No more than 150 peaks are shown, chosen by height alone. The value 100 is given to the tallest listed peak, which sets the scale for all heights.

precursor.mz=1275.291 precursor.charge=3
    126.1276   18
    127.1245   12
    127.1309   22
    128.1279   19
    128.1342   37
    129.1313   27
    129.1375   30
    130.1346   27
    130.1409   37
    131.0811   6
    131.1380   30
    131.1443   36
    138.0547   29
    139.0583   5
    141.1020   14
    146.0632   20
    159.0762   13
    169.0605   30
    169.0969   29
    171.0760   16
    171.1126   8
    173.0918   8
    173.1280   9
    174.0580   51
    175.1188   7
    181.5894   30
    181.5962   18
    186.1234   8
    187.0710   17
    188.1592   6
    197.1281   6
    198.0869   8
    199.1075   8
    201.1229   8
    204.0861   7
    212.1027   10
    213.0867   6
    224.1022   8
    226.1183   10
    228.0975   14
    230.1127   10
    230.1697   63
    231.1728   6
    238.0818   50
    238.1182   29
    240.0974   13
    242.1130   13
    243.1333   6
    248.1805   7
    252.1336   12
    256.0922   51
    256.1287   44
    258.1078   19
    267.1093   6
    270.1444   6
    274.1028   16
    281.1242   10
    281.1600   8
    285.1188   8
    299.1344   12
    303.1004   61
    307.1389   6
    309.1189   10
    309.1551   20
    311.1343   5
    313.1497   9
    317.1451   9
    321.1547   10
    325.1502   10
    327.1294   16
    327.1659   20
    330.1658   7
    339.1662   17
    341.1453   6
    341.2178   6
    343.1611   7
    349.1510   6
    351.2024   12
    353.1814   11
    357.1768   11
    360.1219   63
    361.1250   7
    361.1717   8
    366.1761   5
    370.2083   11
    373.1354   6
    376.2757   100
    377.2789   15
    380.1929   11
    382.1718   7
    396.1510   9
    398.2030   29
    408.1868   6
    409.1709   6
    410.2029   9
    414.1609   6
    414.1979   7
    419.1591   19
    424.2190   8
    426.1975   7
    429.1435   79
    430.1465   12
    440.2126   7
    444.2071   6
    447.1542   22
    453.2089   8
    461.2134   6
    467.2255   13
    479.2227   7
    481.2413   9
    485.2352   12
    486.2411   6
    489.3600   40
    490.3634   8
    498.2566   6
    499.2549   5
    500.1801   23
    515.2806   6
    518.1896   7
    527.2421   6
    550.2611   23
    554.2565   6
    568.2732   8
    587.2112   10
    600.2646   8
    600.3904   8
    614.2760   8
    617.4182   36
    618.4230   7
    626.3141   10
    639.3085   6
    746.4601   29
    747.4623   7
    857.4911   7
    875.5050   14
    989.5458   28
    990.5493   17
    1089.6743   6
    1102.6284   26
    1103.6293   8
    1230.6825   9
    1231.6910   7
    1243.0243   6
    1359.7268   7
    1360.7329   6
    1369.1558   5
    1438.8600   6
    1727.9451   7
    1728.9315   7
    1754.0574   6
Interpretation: [Acetyl]-MEGSASTPASAASTATSSSTVATPASLEQLNEEQIK[TMT6plex]
Match confidence: 0.90
Modifications: acetylation on the N-terminus and a TMT 6/10/11-plex tag on K36
Molecular formula: C155[13C]4H264N41[15N]O64S
Bonds covered: 15 of 35
Species: Sus scrofa
Precursor neutral mass: 3822.851 Da
Residues whose order the peaks leave open: S6-T23, P24-L27
Labelled peaks: 376.2757: y1, 489.3600: y2, 617.4182: y3, 746.4601: y4, 875.5050: y5, 989.5458: y6, 1102.6284: y7, 1230.6825: y8, 1359.7268: y9, 1727.9451: y13, 174.0580: b1, 303.1004: b2, 360.1219: b3, 447.1542: b4, 518.1896: b5, 600.3904: y3-17, 857.4911: y5-18, 429.1435: b4-18, 500.1801: b5-18, 587.2112: b6-18, 146.0632: a1, 419.1591: a4, 212.1027: internal ASA-18, 230.1127: internal ASA, 238.1182: internal PAS-18, 252.1336: internal TPA-18, 256.0922: internal EGS-18, 256.1287: internal PAS, 270.1444: internal TPA, 274.1028: internal EGS, 317.1451: internal SAAS, 327.1659: internal PASA, 330.1658: internal SLE, 339.1662: internal LNE-18, 357.1768: internal LNE, 361.1717: internal STAT, 373.1354: internal NEE, 398.2030: internal PASAA, 485.2352: internal EQLN, 498.2566: internal PASLE, 626.3141: internal PASLEQ, 230.1697: whole tag, 126.1276: reporter ion, 127.1245: reporter ion, 127.1309: reporter ion, 128.1279: reporter ion, 128.1342: reporter ion, 129.1313: reporter ion, 129.1375: reporter ion, 130.1346: reporter ion, 130.1409: reporter ion, 131.1380: reporter ion, 131.1443: reporter ion, 231.1728: whole tag 13C, 361.1250: b3 13C, 377.2789: y1 13C, 430.1465: b4-18 13C, 486.2411: internal EQLN 13C, 490.3634: y2 13C, 618.4230: y3 13C, 747.4623: y4 13C, 990.5493: y6 13C, 1103.6293: y7 13C, 1231.6910: y8 13C, 1360.7329: y9 13C

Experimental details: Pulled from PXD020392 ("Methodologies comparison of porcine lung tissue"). Sample organism: Sus scrofa domesticus. Sample details: material: lung tissue; tmt mix: control and hydrogen sulfide inhalation lung samples; fraction: fraction 4. Protease for the digest: trypsin. Setup: Orbitrap Fusion Lumos, HCD.